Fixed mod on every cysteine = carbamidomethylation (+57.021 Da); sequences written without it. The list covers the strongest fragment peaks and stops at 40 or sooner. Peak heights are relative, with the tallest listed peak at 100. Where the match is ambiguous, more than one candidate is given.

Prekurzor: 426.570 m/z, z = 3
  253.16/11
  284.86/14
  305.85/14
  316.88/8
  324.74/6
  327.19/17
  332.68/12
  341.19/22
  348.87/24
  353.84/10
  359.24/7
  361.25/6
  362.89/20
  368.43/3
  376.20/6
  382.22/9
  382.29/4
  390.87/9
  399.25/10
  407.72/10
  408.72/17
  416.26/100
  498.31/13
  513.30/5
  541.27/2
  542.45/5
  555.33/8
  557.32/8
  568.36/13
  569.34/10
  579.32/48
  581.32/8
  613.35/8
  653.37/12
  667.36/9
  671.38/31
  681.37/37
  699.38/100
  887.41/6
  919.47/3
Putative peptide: IRLDGGSYGLAR
Chance of being right: 45%
Alternatives: IRIDGGSYGLAR 45%
Mass alone cannot separate the I and L versions.
Peak annotations (top candidate): 416.26 is y4; 699.38 is b7; 579.32 is y5; 681.37 is b7-H2O; 341.19 is b7-H2O 2+; 498.31 is b4; 555.33 is b5; 359.24 is y3; 919.47 is b9

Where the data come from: Sample: Caulobacter vibrioides NA1000. Experimental condition: strain: NA1000; medium: PYE. Cleavage enzyme: trypsin. The measurements were made on timsTOF Pro.